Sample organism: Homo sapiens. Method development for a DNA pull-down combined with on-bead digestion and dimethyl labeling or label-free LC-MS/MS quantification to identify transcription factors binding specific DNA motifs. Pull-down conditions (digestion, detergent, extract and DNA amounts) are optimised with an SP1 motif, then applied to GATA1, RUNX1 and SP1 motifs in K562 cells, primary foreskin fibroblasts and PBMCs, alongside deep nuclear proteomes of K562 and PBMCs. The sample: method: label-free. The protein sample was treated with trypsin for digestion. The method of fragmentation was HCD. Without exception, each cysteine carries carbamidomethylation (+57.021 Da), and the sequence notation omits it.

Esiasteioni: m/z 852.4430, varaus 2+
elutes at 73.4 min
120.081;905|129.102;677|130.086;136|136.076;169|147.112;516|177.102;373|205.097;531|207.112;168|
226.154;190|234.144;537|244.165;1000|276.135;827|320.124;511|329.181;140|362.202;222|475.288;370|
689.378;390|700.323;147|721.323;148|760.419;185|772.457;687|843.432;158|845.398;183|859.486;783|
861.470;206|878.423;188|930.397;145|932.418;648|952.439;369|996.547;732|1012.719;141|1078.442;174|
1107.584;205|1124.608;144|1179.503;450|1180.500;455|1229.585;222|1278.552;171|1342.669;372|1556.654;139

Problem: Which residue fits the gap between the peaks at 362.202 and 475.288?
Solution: Subtraction gives 113.086, which matches the residue mass of leucine or isoleucine (L/I) (113.084).

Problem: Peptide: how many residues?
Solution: It contains 15 residues.

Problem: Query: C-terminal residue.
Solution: Lysine, K.

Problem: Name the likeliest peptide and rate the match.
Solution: FGDFLQHSPSILQSK (confidence 0.99)

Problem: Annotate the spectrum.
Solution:
120.081 F immonium
129.102 y1-H2O
130.086 y1-NH3
147.112 y1
177.102 a2
205.097 b2
234.144 y2
320.124 b3
329.181 int LQS
362.202 y3
475.288 y4
772.457 y7
843.432 precursor-H2O++
845.398 b7
859.486 y8
932.418 b8
996.547 y9
1107.584 y10-NH3
1124.608 y10
1229.585 b11
1342.669 b12